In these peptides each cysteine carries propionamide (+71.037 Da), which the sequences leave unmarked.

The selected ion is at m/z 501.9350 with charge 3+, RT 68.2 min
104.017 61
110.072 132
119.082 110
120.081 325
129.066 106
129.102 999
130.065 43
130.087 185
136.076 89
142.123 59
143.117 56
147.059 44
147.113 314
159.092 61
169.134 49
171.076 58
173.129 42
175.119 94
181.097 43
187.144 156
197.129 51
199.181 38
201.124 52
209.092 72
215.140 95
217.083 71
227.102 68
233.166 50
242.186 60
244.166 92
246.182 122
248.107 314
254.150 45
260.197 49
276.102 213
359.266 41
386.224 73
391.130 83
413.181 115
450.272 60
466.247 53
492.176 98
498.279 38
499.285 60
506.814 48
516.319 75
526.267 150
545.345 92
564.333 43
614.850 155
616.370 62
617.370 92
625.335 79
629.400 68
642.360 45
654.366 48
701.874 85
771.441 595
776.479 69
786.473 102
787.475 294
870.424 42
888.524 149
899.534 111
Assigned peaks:
  147.113 y1
  246.182 y2
  359.266 y3
  545.345 y4
  771.441 y6
  386.224 y6 2+
  899.534 y7
  450.272 y7 2+
  506.814 y8 2+
  564.333 y9 2+
  614.850 y10 2+
  701.874 y11 2+
  276.102 b2
  492.176 b4
  129.102 y1-H2O
  130.087 y1-NH3
  248.107 a2
  391.130 internal CTD
  413.181 internal PEW
  526.267 internal PEWL
  625.335 internal PEWLV
  159.092 immonium W
Peptide: TCTDIKPEWLVK, 99%
PTMs: only the fixed ones; Molecular formula: C68H110N16O20S; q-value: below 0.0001; Source protein: ATP-dependent RNA helicase DHX15 (DHX15, O43143); Protein's organism: Homo sapiens; Order not fixed by the main ion series: P7-E8

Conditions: The sample comes from Homo sapiens. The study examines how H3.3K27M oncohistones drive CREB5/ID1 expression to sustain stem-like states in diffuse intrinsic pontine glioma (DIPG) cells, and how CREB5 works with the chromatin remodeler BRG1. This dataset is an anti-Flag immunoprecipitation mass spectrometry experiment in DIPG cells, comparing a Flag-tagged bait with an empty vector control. The digesting enzyme was trypsin. Instrument: Q Exactive HF (fragmentation by HCD).